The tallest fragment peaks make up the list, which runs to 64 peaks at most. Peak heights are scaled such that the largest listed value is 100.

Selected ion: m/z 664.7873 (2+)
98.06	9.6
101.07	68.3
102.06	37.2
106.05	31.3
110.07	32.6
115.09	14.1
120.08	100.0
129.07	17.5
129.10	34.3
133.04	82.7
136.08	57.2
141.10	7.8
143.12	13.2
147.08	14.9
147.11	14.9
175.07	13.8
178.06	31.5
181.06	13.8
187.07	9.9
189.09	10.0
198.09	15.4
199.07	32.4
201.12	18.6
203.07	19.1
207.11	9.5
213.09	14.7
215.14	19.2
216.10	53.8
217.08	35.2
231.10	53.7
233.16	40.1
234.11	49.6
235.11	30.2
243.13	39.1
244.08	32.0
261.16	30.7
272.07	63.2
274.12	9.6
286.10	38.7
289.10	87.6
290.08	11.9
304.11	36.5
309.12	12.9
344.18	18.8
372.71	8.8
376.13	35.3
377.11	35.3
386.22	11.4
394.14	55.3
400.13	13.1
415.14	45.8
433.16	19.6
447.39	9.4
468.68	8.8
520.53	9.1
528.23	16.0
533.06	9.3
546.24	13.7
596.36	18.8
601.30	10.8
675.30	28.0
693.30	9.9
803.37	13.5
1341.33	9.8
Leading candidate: SDTELFLEC[Carbamidomethyl]QS
ID confidence: almost certain, 99%
Other contenders: none
Molecular formula: C55H85N13O23S
Share of listed intensity explained: 47%
Cleavages seen: 7 of 10
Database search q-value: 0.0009
Observed mass: 1327.560 Da
Residues the ladder does not order: S1-D2, F6-E8
Identified fragments:
  106.05 y1
  234.11 y2
  394.14 y3
  203.07 b2
  304.11 b3
  433.16 b4
  546.24 b5
  216.10 y2-H2O
  217.08 y2-NH3
  376.13 y3-H2O
  377.11 y3-NH3
  286.10 b3-H2O
  415.14 b4-H2O
  528.23 b5-H2O
  675.30 b6-H2O
  175.07 a2
  344.18 internal TEL
  101.07 Imm-Q
  102.06 Imm-E
  120.08 Imm-F
  133.04 Imm-C(cam)

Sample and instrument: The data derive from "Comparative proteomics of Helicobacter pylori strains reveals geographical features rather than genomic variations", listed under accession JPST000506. The study profiles the whole proteomes of 7 Helicobacter pylori strains by LC-MS/MS. It searches the data against a non-redundant tryptic peptide database built from 52 sequenced H. pylori genomes, so that strains without a sequenced genome can also be analysed. Strains are clustered by proteome profile and compared with genome-based clustering, and phosphorylation sites are identified. Experimental condition: organism: Helicobacter pylori. Protease: trypsin.